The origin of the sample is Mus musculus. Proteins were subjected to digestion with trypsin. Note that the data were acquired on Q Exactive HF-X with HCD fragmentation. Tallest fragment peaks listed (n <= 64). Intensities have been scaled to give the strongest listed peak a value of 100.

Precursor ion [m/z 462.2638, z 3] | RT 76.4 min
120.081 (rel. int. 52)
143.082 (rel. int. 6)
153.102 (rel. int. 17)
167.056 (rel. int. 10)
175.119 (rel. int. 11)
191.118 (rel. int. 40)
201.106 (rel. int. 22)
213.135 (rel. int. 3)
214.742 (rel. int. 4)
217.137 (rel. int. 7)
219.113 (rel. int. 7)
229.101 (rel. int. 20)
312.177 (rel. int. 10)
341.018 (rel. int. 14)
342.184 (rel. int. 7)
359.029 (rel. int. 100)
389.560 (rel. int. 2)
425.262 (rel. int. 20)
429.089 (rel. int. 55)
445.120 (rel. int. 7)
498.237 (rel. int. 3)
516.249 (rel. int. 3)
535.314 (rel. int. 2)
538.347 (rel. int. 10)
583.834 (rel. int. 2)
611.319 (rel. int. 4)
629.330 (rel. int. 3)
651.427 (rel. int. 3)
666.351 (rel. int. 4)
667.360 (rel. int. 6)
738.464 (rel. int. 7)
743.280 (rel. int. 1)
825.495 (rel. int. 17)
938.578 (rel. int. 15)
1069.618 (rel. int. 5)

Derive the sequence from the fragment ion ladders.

The precursor, m/z 462.2638 with charge state 3+, has neutral mass 1383.770 Da.

y ladder from the C-terminus, baseline water + proton = 19.018:
y1 175.119: +156.101 = R
y2 312.177: +137.058 = H
y3 425.262: +113.085 = L/I
y4 538.347: +113.085 = L/I
y5 651.427: +113.080 = L/I
y6 738.464: +87.037 = S
y7 825.495: +87.031 = S
y8 938.578: +113.083 = L/I
y9 1069.618: +131.040 = M
What is left from the last y ion to MH+: 315.16 = residues not identified by this step

Result: {315.16}MLSSLLLHR, incomplete where a mass is shown. I and L are not distinguished.

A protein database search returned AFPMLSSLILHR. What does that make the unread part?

The gap of 315.16 is AFP, calculated 315.158.
The peptide's calculated mass is 1383.770 Da.

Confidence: firm
Identified fragments: F immonium = 120.081, y1 = 175.119, a2 = 191.118, internal-PM-CO = 201.106, y3^2 = 213.135, b2 = 219.113, internal-PM = 229.101, y2 = 312.177, internal-PML = 342.184, y10^3 = 389.560, y3 = 425.262, internal-PMLSS = 516.249, y9^2 = 535.314, y4 = 538.347, y10^2 = 583.834, internal-PMLSSL = 629.330, y5 = 651.427, y6 = 738.464, y7 = 825.495, y8 = 938.578, y9 = 1069.618